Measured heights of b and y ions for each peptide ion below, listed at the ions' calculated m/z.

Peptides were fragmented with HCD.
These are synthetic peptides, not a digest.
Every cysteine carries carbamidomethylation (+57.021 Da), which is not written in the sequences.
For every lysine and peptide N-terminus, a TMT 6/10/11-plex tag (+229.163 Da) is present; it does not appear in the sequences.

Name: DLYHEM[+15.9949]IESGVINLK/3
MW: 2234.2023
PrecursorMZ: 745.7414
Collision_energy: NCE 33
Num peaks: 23
345.197 11 b1
376.276 51 y1
379.705 31 b4++
444.227 67 b5++
458.281 8 b2
489.360 26 y2
517.744 100 b6++
574.286 20 b7++
603.403 58 y3
621.345 32 b3
638.808 30 b8++
682.324 7 b9++
710.834 19 b10++
716.487 45 y4
758.403 16 b4
760.369 10 b11++
815.555 6 y5
872.577 16 y6
887.446 10 b5
959.609 25 y7
1034.481 3 b6
1088.651 15 y8
1201.735 3 y9

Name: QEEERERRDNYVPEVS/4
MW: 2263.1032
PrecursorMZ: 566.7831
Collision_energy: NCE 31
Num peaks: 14
106.050 10 y1
205.118 7 y2
431.214 2 y4
486.581 1 b9+++
515.754 20 b6++
578.950 3 b11+++
611.973 18 b12+++
616.314 3 b3
644.324 2 b13+++
682.334 7 y11++
687.338 100 b14+++
720.361 17 b15+++
807.388 2 y7
1030.500 2 b6

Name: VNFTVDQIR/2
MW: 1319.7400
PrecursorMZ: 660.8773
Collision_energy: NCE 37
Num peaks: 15
175.119 57 y1
288.203 7 y2
329.239 34 b1
416.262 100 y3
443.282 25 b2
531.289 7 y4
590.350 23 b3
630.357 7 y5
691.398 38 b4
731.405 10 y6
790.466 17 b5
878.473 11 y7
905.493 62 b6
992.516 36 y8
1033.552 23 b7

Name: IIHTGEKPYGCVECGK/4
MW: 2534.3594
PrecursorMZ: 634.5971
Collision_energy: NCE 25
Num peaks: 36
297.168 21 y3++
297.202 6 b3++
343.254 2 b1
347.726 7 b4++
361.689 10 y4++
376.276 8 y1
411.223 5 y5++
413.260 10 b7+++
433.297 49 y2
440.758 4 b6++
445.611 1 b8+++
456.338 4 b2
499.966 6 b9+++
518.973 4 b10+++
572.317 34 b11+++
593.328 67 y3
605.339 56 b12+++
614.648 1 y12+++
619.387 31 b7++
648.354 100 b13+++
649.807 11 y9++
701.697 33 b14+++
720.704 3 b15+++
722.370 50 y4
749.445 4 b9++
777.956 4 b10++
821.439 7 y5
828.436 4 y10++
857.971 13 b11++
892.957 2 y11++
907.505 19 b12++
921.468 7 y12++
972.027 19 b13++
981.469 2 y6
1038.491 3 y7
1298.607 3 y9

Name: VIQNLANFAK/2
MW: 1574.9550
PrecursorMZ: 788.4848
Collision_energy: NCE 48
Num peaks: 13
329.239 100 b1
376.276 34 y1
442.323 41 b2
447.313 23 y2
570.381 33 b3
594.381 10 y3
684.424 33 b4
708.424 10 y4
779.461 8 y5
797.508 10 b5
868.545 6 b6
892.545 4 y6
982.588 4 b7

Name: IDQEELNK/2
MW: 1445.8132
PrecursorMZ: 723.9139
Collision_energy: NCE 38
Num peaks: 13
343.254 32 b1
376.276 82 y1
458.281 100 b2
490.319 31 y2
586.340 19 b3
603.403 31 y3
732.445 21 y4
844.425 40 b5
861.488 14 y5
957.509 14 b6
989.547 37 y6
1071.552 18 b7
1104.573 27 y7

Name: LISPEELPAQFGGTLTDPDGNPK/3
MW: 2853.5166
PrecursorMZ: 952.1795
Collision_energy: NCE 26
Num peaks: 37
376.276 1 y1
428.740 14 y6++
456.338 4 b2
473.328 28 y2
486.253 2 y7++
536.777 1 y8++
543.370 5 b3
587.371 2 y3
593.319 2 y9++
643.843 2 y10++
644.393 9 y4
672.354 1 y11++
700.865 2 y12++
759.420 3 y5
769.466 4 b5
774.399 3 y13++
856.473 66 y6
898.508 20 b6
922.473 16 y16++
971.500 27 y7
979.015 1 y17++
1011.592 100 b7
1072.547 38 y8
1108.645 1 b8
1179.682 12 b9
1185.631 10 y9
1286.679 3 y10
1307.741 20 b10
1343.700 5 y11
1400.722 10 y12
1454.809 9 b11
1511.831 5 b12
1547.790 5 y13
1568.852 3 b13
1669.900 2 b14
1782.984 2 b15
1999.059 2 b17

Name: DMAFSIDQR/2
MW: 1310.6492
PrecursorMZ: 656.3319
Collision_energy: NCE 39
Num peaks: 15
175.119 19 y1
303.178 100 y2
345.197 23 b1
418.204 2 y3
476.238 13 b2
531.289 1 y4
547.275 21 b3
618.321 2 y5
694.343 14 b4
765.389 2 y6
781.375 15 b5
836.426 2 y7
894.459 2 b6
967.467 7 y8
1009.486 14 b7

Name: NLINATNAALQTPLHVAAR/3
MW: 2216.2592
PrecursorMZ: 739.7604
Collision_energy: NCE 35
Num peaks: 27
175.119 54 y1
277.164 10 y5++
317.193 15 y3
344.213 6 b1
382.232 16 y7++
416.262 32 y4
432.756 7 y8++
457.297 32 b2
553.320 18 y5
570.381 49 b3
666.405 8 y6
684.424 51 b4
755.461 36 b5
763.457 100 y7
824.450 13 y16++
856.509 25 b6
864.505 47 y8
901.510 15 b15++
970.552 15 b7
992.564 64 y9
1022.081 17 b18++
1041.589 25 b8
1105.648 42 y10
1112.626 32 b9
1176.685 26 y11
1225.710 9 b10
1361.765 12 y13

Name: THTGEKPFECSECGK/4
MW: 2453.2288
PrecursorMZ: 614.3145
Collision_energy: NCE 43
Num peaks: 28
188.642 1 y1++
234.642 13 b2++
285.166 8 b3++
297.168 7 y3++
313.677 11 b4++
331.218 21 b1
371.554 34 b6+++
376.276 29 y1
378.198 15 b5++
403.905 11 b7+++
433.297 100 y2
452.927 6 b8+++
468.277 27 b2
495.942 6 b9+++
556.827 72 b6++
569.324 6 b3
578.296 1 b11+++
593.328 73 y3
605.353 3 b7++
626.346 4 b4
678.887 9 b8++
722.370 13 y4
743.409 13 b9++
755.389 17 b5
809.402 15 y5
823.424 1 b10++
866.940 1 b11++
969.433 2 y6